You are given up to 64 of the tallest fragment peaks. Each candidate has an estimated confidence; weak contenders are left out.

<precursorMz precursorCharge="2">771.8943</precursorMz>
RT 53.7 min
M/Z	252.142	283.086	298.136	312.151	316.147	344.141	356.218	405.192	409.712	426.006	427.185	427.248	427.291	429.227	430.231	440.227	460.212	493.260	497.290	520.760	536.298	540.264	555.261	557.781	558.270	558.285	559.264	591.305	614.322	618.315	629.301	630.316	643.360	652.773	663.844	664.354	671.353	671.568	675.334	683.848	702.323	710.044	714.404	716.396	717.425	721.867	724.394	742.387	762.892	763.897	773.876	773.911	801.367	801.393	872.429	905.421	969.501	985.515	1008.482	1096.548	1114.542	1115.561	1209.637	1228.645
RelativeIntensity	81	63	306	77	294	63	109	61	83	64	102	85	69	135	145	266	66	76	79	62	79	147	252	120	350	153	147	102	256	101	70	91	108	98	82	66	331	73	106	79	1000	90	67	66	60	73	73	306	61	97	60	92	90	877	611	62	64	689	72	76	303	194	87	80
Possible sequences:
1. DTVLELAVFDQHR - very high
Modifications: none
Formula: C68H107N19O22
Theoretical neutral mass: 1541.7838 Da
Error: -6.3 ppm
Bond coverage: 8 of 12
Order taken from the database: D1-V3, Q11-R13
Peaks accounted for: 298.14 b3-18, 316.15 b3, 427.25 LELA internal, 429.23 b4, 440.23 y3, 493.26 y8^2, 540.26 b5-18, 555.26 y4, 557.78 y9^2, 558.27 b5, 558.29 y9^2 iso1, 614.32 y10^2, 643.36 a6, 671.35 b6, 702.32 y5, 742.39 b7, 762.89 precursor-18^2, 801.39 y6, 872.43 y7, 985.52 y8, 1096.55 y9-18, 1114.54 y9, 1209.64 y10-18

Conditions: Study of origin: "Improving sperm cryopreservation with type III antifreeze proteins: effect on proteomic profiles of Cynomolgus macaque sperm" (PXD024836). Recorded for this sample: organism: Macaca fascicularis; material: sperm. The peptides result from digestion with trypsin. Instrument for these spectra: timsTOF Pro.